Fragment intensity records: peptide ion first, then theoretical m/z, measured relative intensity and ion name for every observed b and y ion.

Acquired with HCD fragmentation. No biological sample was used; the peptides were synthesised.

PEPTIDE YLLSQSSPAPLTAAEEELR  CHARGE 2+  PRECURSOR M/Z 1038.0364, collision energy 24
175.119 / 3% <y1>, 277.155 / 13% <b2>, 288.203 / 2% <y2>,
390.239 / 6% <b3>, 417.246 / 2% <y3>, 477.271 / 5% <b4>,
546.288 / 5% <y4>, 564.798 / 2% <y10²⁺>, 605.329 / 6% <b5>,
648.843 / 3% <y12²⁺>, 675.331 / 4% <y5>, 692.361 / 7% <b6>,
735.875 / 2% <y14²⁺>, 746.368 / 6% <y6>, 779.393 / 9% <b7>,
799.905 / 5% <y15²⁺>, 817.405 / 5% <y7>, 843.421 / 14% <y16²⁺>,
899.963 / 11% <y17²⁺>, 918.453 / 8% <y8>, 947.483 / 7% <b9>,
1031.537 / 1% <y9>, 1128.589 / 41% <y10>, 1157.620 / 2% <b11>,
1199.627 / 4% <y11>, 1296.679 / 100% <y12>, 1329.705 / 1% <b13>,
1383.711 / 27% <y13>, 1470.743 / 30% <y14>, 1598.802 / 6% <y15>,
1685.834 / 8% <y16>, 1798.918 / 1% <y17>

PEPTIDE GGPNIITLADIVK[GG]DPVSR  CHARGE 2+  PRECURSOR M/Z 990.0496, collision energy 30
175.119 / 5% <y1>, 212.103 / 19% <b3>, 262.151 / 7% <y2>,
326.146 / 21% <b4>, 361.219 / 2% <y3>, 439.230 / 62% <b5>,
458.272 / 100% <y4>, 552.314 / 32% <b6>, 573.299 / 29% <y5>,
653.362 / 19% <b7>, 766.446 / 16% <b8>, 770.938 / 3% <y13²⁺>,
815.437 / 36% <y6>, 827.480 / 2% <y14²⁺>, 837.483 / 9% <b9>,
914.505 / 42% <y7>, 933.028 / 13% <y16²⁺>, 952.510 / 10% <b10>,
961.539 / 2% <y17²⁺>, 1027.589 / 33% <y8>, 1065.594 / 7% <b11>,
1142.616 / 57% <y9>, 1164.662 / 3% <b12>, 1213.654 / 92% <y10>,
1326.738 / 44% <y11>, 1406.800 / 5% <b13>, 1427.785 / 99% <y12>,
1521.827 / 6% <b14>, 1540.869 / 65% <y13>, 1653.953 / 4% <y14>

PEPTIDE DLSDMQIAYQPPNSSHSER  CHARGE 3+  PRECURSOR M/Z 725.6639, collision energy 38
175.119 / 17% <y1>, 229.118 / 29% <b2>, 316.150 / 7% <b3>,
391.194 / 6% <y3>, 408.683 / 2% <y7²⁺>, 431.177 / 8% <b4>,
457.210 / 16% <y8²⁺>, 505.736 / 60% <y9²⁺>, 528.253 / 6% <y4>,
615.284 / 7% <y5>, 702.317 / 8% <y6>, 816.359 / 10% <y7>,
874.398 / 2% <b8>, 913.412 / 38% <y8>, 1010.465 / 100% <y9>,
1138.524 / 6% <y10>, 1301.587 / 8% <y11>, 1372.624 / 5% <y12>

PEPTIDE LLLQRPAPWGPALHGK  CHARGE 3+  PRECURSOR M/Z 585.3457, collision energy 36
147.113 / 11% <y1>, 204.134 / 39% <y2>, 227.175 / 61% <b2>,
311.687 / 14% <y6²⁺>, 312.713 / 3% <b5²⁺>, 340.198 / 5% <y7²⁺>,
341.193 / 100% <y3>, 361.240 / 3% <b6²⁺>, 396.758 / 5% <b7²⁺>,
454.277 / 26% <y4>, 481.764 / 8% <y9²⁺>, 525.314 / 16% <y5>,
622.367 / 45% <y6>, 624.419 / 12% <b5>, 643.859 / 5% <y12²⁺>,
679.389 / 69% <y7>, 707.889 / 24% <y13²⁺>, 764.431 / 100% <y14²⁺>,
792.509 / 47% <b7>, 820.973 / 34% <y15²⁺>, 865.468 / 23% <y8>,
962.521 / 25% <y9>, 1130.611 / 15% <y11>, 1132.663 / 11% <b10>,
1300.752 / 10% <b12>